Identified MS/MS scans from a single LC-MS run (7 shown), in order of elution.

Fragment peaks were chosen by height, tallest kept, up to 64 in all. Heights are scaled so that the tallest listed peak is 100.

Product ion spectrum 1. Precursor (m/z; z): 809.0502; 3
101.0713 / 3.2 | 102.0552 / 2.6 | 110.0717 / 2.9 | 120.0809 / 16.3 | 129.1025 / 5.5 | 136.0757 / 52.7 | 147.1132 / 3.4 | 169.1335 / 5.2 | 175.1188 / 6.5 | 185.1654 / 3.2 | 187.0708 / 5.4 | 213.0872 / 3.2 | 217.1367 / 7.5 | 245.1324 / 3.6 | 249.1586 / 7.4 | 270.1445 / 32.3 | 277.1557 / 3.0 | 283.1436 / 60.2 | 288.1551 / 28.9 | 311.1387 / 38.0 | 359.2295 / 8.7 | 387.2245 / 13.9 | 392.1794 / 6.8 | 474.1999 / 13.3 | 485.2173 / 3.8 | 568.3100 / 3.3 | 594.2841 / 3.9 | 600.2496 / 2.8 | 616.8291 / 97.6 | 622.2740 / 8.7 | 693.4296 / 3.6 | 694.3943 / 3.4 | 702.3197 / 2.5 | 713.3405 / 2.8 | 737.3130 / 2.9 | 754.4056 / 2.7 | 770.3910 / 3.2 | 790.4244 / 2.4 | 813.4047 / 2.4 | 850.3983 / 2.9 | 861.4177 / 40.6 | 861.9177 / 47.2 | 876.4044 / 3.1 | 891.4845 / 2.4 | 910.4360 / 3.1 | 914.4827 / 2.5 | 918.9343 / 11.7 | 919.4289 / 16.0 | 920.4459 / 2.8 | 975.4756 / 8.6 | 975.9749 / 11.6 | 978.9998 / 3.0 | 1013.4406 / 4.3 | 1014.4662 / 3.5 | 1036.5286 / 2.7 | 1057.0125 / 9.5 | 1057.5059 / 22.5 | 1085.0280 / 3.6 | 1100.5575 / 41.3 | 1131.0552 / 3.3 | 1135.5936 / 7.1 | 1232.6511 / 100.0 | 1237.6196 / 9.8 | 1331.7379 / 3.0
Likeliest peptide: YFYLDPC[+57.0215]NLHPGEETIVAER via the M+2 peak - 0.85; or something else - 0.15
Elemental formula: C109H159N27O34S | Intensity explained: 51%
Annotation:
immonium E: 102.0552
immonium H: 110.0717
immonium F: 120.0809
immonium Y: 136.0757
y1: 175.1188
a2: 283.1436
b2: 311.1387
int(YLD): 392.1794
b3: 474.1999
int(PC[+57.0215]NL): 485.2173
int(PC[+57.0215]NLH): 622.2740
b5: 702.3197
y15++: 861.4177
y15++ M+1: 861.9177
y16++: 918.9343
y16++ M+1: 919.4289
y17++: 975.4756
y17++ M+1: 975.9749
y18++: 1057.0125
y18++ M+1: 1057.5059
y10: 1100.5575
y11: 1237.6196

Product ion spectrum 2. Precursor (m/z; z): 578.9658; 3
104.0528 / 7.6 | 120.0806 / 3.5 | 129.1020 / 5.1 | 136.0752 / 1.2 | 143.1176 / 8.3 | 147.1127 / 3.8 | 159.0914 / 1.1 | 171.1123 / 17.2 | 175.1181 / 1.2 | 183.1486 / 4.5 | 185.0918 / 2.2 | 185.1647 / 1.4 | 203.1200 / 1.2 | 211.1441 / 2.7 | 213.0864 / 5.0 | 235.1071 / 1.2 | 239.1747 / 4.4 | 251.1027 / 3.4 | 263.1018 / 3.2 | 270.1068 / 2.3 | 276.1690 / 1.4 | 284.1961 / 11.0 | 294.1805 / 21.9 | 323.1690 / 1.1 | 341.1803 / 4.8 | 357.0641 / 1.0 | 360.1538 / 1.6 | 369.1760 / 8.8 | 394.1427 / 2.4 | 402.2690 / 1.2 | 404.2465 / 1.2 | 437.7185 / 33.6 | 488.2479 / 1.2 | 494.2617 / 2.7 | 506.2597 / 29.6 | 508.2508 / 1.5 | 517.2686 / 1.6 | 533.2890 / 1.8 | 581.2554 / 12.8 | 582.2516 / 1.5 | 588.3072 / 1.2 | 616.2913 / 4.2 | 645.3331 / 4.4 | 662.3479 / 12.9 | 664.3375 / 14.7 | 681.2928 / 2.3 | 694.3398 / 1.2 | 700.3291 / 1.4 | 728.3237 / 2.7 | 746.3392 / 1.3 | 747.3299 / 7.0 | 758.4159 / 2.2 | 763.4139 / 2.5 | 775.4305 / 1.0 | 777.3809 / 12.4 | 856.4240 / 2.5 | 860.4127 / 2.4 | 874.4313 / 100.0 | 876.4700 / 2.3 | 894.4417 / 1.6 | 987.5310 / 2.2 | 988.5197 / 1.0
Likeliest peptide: DKDSVAMLPIMEGSLK via the M+1 peak - 0.90
Elemental formula: C74H128N18O25S2 | Intensity explained: 12%
Annotation:
immonium M: 104.0528
y1-H2O: 129.1020
y1: 147.1127
y4: 404.2465
y5: 533.2890
b6: 616.2913
y6: 664.3375
b13++: 694.3398
b7: 747.3299
b8: 860.4127

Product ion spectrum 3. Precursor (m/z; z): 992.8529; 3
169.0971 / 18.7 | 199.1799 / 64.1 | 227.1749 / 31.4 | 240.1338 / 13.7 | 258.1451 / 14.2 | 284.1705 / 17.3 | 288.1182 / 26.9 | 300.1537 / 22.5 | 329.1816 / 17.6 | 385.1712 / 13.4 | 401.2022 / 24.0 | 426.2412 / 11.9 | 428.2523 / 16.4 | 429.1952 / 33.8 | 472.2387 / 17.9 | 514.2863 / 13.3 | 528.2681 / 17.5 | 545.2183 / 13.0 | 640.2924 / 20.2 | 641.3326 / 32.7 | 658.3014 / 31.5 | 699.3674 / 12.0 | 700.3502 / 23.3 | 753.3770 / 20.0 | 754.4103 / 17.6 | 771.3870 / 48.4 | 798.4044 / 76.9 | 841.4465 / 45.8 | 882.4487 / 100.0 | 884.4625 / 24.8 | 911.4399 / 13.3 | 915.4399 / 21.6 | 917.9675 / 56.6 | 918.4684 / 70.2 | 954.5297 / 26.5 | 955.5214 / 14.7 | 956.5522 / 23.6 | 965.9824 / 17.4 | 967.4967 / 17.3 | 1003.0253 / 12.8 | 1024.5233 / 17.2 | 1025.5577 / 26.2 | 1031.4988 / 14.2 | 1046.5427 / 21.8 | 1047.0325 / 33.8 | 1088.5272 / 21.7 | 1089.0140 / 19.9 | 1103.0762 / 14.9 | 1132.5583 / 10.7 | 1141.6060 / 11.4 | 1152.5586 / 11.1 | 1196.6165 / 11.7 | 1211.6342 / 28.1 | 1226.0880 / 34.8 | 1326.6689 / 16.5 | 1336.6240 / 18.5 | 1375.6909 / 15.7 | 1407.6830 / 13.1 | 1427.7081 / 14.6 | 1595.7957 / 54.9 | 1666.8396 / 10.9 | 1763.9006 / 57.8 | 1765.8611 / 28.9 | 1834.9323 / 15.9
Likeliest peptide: LISEAADALSAVAPAPATDGEALSISQAAHK via the M+1 peak - 0.99
Elemental formula: C128H211N35O46 | Intensity explained: 70%
Annotation:
int(AP): 169.0971
a2: 199.1799
b2: 227.1749
int(APA): 240.1338
int(SAV): 258.1451
y2: 284.1705
int(SEA): 288.1182
int(DAL): 300.1537
int(ISQ): 329.1816
int(PATD): 385.1712
int(ISEA): 401.2022
y4: 426.2412
b5: 514.2863
y6: 641.3326
b7: 700.3502
b8-H2O: 753.3770
y7: 754.4103
b8: 771.3870
y16++: 798.4044
y8: 841.4465
y18++: 882.4487
b9: 884.4625
y19++: 917.9675
y19++ M+1: 918.4684
y9: 954.5297
y20++: 967.4967
y21++: 1003.0253
b11-H2O: 1024.5233
y10: 1025.5577
y22++: 1046.5427
y23++: 1103.0762
b12: 1141.6060
y12: 1211.6342
y13: 1326.6689
y14: 1427.7081
y16: 1595.7957
y17: 1666.8396
y18: 1763.9006
y19: 1834.9323

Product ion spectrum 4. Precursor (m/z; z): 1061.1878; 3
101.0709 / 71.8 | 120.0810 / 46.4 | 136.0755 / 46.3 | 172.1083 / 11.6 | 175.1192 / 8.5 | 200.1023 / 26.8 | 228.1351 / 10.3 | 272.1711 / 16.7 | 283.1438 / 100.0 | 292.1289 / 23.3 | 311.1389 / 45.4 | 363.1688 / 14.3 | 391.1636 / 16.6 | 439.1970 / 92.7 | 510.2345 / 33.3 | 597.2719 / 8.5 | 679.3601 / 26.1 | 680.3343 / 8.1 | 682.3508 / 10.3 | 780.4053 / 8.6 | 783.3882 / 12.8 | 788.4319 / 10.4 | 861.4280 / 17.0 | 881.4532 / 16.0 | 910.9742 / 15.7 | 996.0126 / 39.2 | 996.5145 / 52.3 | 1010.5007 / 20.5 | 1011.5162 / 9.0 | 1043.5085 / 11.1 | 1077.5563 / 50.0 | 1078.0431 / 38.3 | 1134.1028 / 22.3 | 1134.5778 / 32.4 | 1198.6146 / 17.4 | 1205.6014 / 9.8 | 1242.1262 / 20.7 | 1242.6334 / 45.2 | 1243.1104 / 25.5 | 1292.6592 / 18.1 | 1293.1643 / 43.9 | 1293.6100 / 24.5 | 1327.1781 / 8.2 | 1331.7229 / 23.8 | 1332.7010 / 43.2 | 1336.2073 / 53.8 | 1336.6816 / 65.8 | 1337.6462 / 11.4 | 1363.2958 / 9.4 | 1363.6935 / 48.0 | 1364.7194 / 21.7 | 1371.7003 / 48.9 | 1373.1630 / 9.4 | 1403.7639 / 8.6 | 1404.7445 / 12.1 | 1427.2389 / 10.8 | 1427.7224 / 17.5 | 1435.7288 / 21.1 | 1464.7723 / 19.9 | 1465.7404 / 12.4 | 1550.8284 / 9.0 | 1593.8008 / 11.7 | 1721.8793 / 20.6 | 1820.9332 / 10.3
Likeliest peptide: FYQASTSELYGLVQETPQKETTPFYPR via the M+1 peak - 0.99
Elemental formula: C146H214N34O46 | Intensity explained: 71% | Taxon: Rhizobium johnstonii
Annotation:
immonium Q: 101.0709
immonium F: 120.0810
immonium Y: 136.0755
int(QA-CO): 172.1083
y1: 175.1192
int(QA): 200.1023
int(VQ): 228.1351
y2: 272.1711
a2: 283.1438
int(YQ): 292.1289
b2: 311.1389
int(YQA): 363.1688
b3: 439.1970
b4: 510.2345
b5: 597.2719
y5: 679.3601
y11++: 682.3508
y6: 780.4053
y14++: 861.4280
y7: 881.4532
y15++: 910.9742
y17++: 996.0126
y17++ M+1: 996.5145
y8: 1010.5007
y18++: 1077.5563
y19++: 1134.1028
y20++: 1198.6146
y21++: 1242.1262
y21++ M+1: 1242.6334
b22-NH3++: 1243.1104
y22++: 1292.6592
y22++ M+1: 1293.1643
y23-H2O++: 1327.1781
y11: 1363.6935
y24++: 1371.7003
y25++: 1435.7288
y12: 1464.7723
y13: 1593.8008
y14: 1721.8793
y15: 1820.9332

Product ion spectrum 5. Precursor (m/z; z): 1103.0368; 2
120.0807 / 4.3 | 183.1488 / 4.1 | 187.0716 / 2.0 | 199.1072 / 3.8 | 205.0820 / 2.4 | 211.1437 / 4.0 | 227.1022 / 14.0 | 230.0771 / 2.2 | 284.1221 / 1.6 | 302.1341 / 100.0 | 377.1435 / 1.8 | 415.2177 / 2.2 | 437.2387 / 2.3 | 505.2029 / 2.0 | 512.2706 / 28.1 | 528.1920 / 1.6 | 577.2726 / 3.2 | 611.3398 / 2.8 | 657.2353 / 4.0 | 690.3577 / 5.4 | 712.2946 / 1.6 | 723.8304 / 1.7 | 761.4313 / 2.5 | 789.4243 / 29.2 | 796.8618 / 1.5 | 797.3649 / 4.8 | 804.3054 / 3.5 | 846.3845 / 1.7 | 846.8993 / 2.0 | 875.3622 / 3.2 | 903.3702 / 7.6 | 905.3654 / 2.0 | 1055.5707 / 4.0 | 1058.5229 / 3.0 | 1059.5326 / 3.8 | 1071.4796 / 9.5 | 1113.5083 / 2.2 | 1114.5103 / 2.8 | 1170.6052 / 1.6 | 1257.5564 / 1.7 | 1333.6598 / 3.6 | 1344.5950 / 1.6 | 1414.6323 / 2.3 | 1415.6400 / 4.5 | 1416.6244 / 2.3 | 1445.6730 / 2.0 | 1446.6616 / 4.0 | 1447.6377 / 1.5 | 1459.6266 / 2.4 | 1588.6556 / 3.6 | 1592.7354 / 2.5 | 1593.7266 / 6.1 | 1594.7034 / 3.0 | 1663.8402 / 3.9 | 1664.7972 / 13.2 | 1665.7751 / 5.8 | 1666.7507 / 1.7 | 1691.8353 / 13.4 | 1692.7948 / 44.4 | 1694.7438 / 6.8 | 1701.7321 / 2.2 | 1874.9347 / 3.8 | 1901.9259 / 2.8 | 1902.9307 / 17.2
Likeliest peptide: TGRFDIVPGDEEEFVPLPEG via the M+2 peak - 0.99
Elemental formula: C99H147N23O34 | Intensity explained: 61%
Annotation:
immonium F: 120.0807
int(PL-CO): 183.1488
y2-H2O: 187.0716
int(PE-CO): 199.1072
y2: 205.0820
int(PL): 211.1437
int(PE): 227.1022
y3-H2O: 284.1221
y3: 302.1341
y4: 415.2177
int(PLPE): 437.2387
y5: 512.2706
int(PGDEE): 528.1920
b5: 577.2726
y6: 611.3398
int(PGDEEE): 657.2353
b6: 690.3577
a7: 761.4313
b7: 789.4243
b14++: 796.8618
b14++ M+1: 797.3649
b10: 1058.5229
b10 M+1: 1059.5326
y13: 1414.6323
y13 M+1: 1415.6400
b14: 1592.7354
b14 M+1: 1593.7266
b17: 1901.9259
b17 M+1: 1902.9307

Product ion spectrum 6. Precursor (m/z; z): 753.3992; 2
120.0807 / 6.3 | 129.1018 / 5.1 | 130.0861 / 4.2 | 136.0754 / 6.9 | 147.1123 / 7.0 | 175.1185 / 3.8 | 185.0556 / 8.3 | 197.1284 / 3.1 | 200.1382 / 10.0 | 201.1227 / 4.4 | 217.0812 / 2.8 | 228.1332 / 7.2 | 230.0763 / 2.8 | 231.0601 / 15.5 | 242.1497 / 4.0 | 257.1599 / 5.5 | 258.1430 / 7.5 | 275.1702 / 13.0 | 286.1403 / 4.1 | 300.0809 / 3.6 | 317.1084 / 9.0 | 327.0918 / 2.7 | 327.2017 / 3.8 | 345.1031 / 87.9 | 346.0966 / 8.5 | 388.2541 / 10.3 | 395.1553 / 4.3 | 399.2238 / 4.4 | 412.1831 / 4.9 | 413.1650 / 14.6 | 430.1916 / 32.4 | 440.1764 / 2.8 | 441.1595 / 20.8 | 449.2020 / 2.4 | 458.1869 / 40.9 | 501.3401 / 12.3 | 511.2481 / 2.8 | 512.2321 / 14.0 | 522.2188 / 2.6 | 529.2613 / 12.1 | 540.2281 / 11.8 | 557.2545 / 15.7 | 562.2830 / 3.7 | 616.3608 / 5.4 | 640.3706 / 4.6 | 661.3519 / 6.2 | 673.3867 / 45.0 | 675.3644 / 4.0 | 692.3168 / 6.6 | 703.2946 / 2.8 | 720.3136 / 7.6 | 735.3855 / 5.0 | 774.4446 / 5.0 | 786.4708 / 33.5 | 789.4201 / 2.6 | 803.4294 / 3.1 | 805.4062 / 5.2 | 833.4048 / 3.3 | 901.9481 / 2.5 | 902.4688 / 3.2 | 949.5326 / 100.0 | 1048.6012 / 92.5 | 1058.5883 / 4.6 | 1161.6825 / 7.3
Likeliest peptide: N[+0.9840]DNIVYIGDLIQK - 0.85; or NDN[+0.9840]IVYIGDLIQK - 0.10
Elemental formula: C67H108N16O23 | Error: +4.3 ppm | Intensity explained: 83%
Annotation (first sequence):
y1-H2O: 129.1018
y1-NH3: 130.0861
immonium Y: 136.0754
y1: 147.1123
int(NI-CO): 200.1382
int(NI): 228.1332
int(DN): 230.0763
b2: 231.0601
int(IQ): 242.1497
y2-H2O: 257.1599
y2-NH3: 258.1430
y2: 275.1702
int(IGD): 286.1403
a3: 317.1084
b3-H2O: 327.0918
int(NIV): 327.2017
b3: 345.1031
y3: 388.2541
int(IGDL): 399.2238
a4: 430.1916
b4-H2O: 440.1764
b4-NH3: 441.1595
int(YIGD): 449.2020
b4: 458.1869
y4: 501.3401
a5: 529.2613
b5-NH3: 540.2281
b5: 557.2545
y5: 616.3608
y6: 673.3867
b6-NH3: 703.2946
b6: 720.3136
y7: 786.4708
a7: 805.4062
b7: 833.4048
y8: 949.5326
y9: 1048.6012
y10: 1161.6825

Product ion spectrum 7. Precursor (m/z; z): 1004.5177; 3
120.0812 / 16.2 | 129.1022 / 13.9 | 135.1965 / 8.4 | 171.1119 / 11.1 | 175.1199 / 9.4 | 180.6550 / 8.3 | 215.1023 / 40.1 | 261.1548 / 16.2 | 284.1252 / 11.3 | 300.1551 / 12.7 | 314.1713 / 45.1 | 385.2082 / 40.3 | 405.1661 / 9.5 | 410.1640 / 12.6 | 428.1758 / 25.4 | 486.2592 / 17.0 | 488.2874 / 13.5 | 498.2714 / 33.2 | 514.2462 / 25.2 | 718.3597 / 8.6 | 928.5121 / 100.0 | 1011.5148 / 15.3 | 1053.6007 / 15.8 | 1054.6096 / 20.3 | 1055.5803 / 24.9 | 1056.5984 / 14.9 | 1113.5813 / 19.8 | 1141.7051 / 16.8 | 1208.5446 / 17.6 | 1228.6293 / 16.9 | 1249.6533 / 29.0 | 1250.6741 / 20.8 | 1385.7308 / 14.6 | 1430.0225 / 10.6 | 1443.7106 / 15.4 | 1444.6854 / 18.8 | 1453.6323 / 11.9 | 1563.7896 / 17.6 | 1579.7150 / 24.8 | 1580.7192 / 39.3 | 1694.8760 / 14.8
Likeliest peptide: DVVAEPPFGVPFTLVSQN[+0.9840]GQPITEEALR - 0.90
Elemental formula: C136H211N33O44 | Error: +0.8 ppm | Intensity explained: 54%
Annotation:
immonium F: 120.0812
int(VA): 171.1119
y1: 175.1199
b2: 215.1023
int(VAE): 300.1551
b3: 314.1713
b4: 385.2082
a5: 486.2592
y4: 488.2874
int(PPFGV): 498.2714
b5: 514.2462
y8: 928.5121
b10: 1011.5148
y10: 1113.5813
y11: 1228.6293
y23++: 1249.6533
y13: 1443.7106

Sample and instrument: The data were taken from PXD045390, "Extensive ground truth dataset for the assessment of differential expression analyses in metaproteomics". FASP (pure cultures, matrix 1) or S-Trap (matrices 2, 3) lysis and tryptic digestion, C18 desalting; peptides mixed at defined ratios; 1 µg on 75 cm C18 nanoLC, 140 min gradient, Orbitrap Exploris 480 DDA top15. Peptides were generated by digestion with trypsin. Mass spectrometer: Orbitrap Exploris 480. Fragmentation method: HCD.